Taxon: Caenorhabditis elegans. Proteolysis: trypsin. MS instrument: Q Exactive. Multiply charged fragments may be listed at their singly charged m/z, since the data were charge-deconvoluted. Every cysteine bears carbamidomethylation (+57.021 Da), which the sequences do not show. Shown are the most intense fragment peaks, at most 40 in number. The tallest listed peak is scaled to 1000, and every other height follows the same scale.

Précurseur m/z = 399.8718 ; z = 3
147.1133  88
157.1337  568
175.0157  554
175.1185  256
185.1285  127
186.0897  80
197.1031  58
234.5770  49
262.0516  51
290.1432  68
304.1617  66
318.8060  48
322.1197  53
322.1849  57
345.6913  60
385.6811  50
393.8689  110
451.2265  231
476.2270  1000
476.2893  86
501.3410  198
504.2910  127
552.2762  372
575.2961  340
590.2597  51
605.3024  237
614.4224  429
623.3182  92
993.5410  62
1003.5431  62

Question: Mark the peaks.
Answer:
- y1 +R, 175.1185
- y2 +E, 304.1617
- y3 +F, 451.2265
- y4 +T, 552.2762
- y5 +A, 623.3182
- b4, 476.2270
- b5 +V, 575.2961
- y5-H2O, 605.3024
- b2-NH3, 197.1031
- prec-H2O+++, 393.8689

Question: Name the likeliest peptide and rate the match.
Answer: GRFDVATFER (firm)

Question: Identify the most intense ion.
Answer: m/z 476.2270 = b4; the first 4 residues (GRFD), charge 1+.

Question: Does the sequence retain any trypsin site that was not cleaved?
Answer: 1 found, after R2.

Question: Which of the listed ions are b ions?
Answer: b4 and b5.

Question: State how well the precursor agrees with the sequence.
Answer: m/z (calc) = 399.8719; error = -0.2 ppm.